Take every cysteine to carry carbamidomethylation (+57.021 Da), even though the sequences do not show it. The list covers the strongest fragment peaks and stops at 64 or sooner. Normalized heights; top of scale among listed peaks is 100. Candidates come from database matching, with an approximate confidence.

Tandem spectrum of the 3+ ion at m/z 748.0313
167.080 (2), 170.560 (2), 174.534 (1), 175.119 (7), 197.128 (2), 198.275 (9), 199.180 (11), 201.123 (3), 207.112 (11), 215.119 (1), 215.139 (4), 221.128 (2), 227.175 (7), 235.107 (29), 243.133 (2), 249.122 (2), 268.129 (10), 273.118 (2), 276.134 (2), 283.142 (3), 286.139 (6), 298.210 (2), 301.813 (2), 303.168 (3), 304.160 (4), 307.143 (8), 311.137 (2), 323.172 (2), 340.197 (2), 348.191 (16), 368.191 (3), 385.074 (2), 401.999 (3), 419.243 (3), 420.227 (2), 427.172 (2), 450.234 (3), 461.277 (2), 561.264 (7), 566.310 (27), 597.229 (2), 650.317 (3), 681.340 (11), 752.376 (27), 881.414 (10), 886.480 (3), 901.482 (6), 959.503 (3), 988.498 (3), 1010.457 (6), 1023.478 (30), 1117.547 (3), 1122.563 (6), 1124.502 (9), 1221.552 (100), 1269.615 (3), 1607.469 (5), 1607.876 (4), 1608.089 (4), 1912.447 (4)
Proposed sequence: YAIIPSTFQPNEEADFMLR
Reliability: secure
Modifications: none; Share of listed intensity explained: 68%; Bonds covered: 12 of 18; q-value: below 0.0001; Observed mass: 2241.072 Da; Stretches of unproven order: Y1-A2, P5-Q9, M17-L18
Marked peaks:
* 175.119 = y1
* 419.243 = y3
* 566.310 = y4
* 681.340 = y5
* 752.376 = y6
* 881.414 = y7
* 1010.457 = y8
* 1124.502 = y9
* 1221.552 = y10
* 235.107 = b2
* 348.191 = b3
* 461.277 = b4
* 207.112 = a2
* 199.180 = internal II-CO
* 221.128 = internal TF-CO
* 227.175 = internal II
* 249.122 = internal TF
* 268.129 = internal PST-H2O
* 276.134 = internal FQ
* 286.139 = internal PST
* 298.210 = internal AII
* 561.264 = internal PSTFQ

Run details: This one is from Schistosoma mansoni. Recorded for this sample: material: esophageal fragment of adult worm; time: adult, 45 days after mouse infection. Cleaved with trypsin. Instrument used: Q Exactive HF.